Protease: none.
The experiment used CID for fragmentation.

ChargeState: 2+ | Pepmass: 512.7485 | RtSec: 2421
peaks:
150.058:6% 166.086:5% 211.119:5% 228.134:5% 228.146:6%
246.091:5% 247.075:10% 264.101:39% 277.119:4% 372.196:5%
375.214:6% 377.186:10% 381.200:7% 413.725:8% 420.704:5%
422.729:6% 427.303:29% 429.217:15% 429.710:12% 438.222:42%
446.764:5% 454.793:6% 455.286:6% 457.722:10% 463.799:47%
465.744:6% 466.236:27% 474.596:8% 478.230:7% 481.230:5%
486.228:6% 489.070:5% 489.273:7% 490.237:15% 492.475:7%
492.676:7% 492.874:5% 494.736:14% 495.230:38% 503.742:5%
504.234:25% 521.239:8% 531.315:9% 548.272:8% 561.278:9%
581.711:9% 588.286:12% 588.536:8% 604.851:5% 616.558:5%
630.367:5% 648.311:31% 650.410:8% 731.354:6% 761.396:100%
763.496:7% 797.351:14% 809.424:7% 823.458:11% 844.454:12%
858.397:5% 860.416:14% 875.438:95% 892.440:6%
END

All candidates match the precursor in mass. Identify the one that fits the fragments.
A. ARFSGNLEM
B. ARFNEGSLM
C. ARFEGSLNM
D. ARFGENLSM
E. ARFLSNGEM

The answer is C. Matching b and y ions: 6 for A, 6 for B, 13 for C, 7 for D and 6 for E.

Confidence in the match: high, 99%
Peaks accounted for:
* 150.058 = y1
* 264.101 = y2
* 377.186 = y3
* 521.239 = y5
* 797.351 = y7
* 228.146 = b2
* 375.214 = b3
* 561.278 = b5
* 648.311 = b6
* 761.396 = b7
* 381.200 = b7++
* 875.438 = b8
* 438.222 = b8++
* 246.091 = y2-H2O
* 247.075 = y2-NH3
* 211.119 = b2-NH3
* 372.196 = b7-H2O++
* 429.217 = b8-H2O++
* 429.710 = b8-NH3++
* 503.742 = precursor-H2O++
* 504.234 = precursor-NH3++
* 228.134 = internal LN
* 277.119 = internal FE